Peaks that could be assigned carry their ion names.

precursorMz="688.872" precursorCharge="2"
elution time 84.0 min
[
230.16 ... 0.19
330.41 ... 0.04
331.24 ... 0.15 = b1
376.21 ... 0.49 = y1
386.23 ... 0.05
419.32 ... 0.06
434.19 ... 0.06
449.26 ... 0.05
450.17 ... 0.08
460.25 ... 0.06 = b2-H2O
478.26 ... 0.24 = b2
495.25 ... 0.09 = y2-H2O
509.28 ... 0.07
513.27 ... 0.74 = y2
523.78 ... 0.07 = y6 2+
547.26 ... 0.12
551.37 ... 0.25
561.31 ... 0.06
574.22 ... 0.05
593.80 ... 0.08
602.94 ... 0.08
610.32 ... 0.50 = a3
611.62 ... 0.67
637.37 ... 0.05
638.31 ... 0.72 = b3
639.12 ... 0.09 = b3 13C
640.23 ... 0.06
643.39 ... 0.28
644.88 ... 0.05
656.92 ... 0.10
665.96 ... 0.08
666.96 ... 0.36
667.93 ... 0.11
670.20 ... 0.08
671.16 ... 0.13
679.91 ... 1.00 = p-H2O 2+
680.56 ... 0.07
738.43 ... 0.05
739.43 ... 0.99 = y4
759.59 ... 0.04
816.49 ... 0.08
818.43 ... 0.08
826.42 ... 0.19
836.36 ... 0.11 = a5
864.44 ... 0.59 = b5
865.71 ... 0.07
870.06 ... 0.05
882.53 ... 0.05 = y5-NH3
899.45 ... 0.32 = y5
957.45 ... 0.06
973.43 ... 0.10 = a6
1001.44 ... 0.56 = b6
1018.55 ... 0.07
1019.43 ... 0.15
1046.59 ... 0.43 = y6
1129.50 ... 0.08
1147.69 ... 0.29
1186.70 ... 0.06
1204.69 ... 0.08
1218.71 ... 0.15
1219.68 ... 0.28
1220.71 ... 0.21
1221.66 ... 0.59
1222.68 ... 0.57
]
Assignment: (tmt)-TFC(cam)PEHK(tmt) 95%
Monoisotopic mass: 1375.7324 Da | From protein: Fatty acid synthase (Fasn, P12785) | Neutral mass: 1375.729 Da

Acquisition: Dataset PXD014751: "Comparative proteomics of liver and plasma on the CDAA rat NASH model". Species: Rattus norvegicus. Liver homogenised, or plasma depleted of six abundant proteins; SDS denaturation, TCEP/iodoacetamide, acetone precipitation, trypsin/LysC digest, TMT labelling, high-pH reversed-phase fractionation into 8 fractions; nanoLC C18 75 cm, Orbitrap Fusion Lumos SPS-MS3. Sample details: strain: Han Wistar (RjHan:WI); time: 12 weeks on diet; diet: CDAA and CSAA animals mixed in one TMT plex. Digested with trypsin. Instrument: Orbitrap Fusion Lumos, CID. Expect fragment mass errors of up to 0.5 m/z.